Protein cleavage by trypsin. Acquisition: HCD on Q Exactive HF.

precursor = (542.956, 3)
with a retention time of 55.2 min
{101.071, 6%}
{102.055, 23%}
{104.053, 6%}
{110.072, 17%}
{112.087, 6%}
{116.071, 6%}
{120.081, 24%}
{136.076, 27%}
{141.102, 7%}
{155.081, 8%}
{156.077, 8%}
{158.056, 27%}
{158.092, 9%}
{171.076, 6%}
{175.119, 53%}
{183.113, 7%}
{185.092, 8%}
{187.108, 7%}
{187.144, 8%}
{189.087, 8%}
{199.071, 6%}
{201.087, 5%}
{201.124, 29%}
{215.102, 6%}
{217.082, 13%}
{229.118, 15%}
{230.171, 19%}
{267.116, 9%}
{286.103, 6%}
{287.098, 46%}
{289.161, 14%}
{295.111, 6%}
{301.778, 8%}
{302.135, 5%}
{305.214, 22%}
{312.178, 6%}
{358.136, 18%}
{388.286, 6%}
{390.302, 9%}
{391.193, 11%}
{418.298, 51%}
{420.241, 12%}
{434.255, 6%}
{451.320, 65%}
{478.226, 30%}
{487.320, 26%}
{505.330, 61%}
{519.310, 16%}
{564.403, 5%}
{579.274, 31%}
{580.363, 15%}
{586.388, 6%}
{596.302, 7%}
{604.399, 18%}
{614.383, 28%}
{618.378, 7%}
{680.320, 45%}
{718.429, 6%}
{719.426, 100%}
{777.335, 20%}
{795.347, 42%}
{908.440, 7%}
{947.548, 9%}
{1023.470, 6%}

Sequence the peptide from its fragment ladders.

The precursor has m/z 542.956 and charge 3+, which gives a neutral mass of 1625.846 Da.

From the C-terminus, the y series, with water plus one proton (19.018) as its origin:
y1 175.119: +156.101 = R
y3 391.193: +216.074 = possibly D + T, or E + S
y4 478.226: +87.033 = S
y5 579.274: +101.048 = T
y6 680.320: +101.046 = T
y7 795.347: +115.027 = D
y8 908.440: +113.093 = L/I
Spacing between the final y ion and MH+: 718.41 = a stretch of undetermined residues

b-ion ladder, read starting at the N-terminus, from a single proton (1.007):
b1 418.298: +417.291 = L/I with the terminal +304.21
b2 505.330: +87.032 = S
b3 604.399: +99.069 = V
b4 719.426: +115.027 = D

These steps get as far as [+304.2071]-LSVDLDTTS[gap 216.074]R, leaving the gaps open. Mass does not tell L from I, so L stands for either.

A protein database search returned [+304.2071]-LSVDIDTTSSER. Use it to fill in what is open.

SE accounts for the 216.074 gap (calc. 216.075).
Total: 1625.843 Da calculated, 1625.846 Da from the precursor.

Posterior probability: 99%
Fragment annotation: 102.055 [imm E] | 112.087 [imm R-NH3] | 158.092 [y1-NH3] | 171.076 [TS-H2O internal] | 175.119 [y1] | 187.108 [SV internal] | 189.087 [TS internal] | 199.071 [DT-H2O internal] | 201.124 [DI-CO internal] | 215.102 [VD internal] | 217.082 [DT internal] | 229.118 [DI internal] | 302.135 [SVD internal] | 305.214 [cleaved tag] | 390.302 [a1] | 391.193 [y3] | 418.298 [b1] | 478.226 [y4] | 487.320 [b2-H2O] | 505.330 [b2] | 579.274 [y5] | 586.388 [b3-H2O] | 604.399 [b3] | 680.320 [y6] | 719.426 [b4] | 777.335 [y7-H2O] | 795.347 [y7] | 908.440 [y8]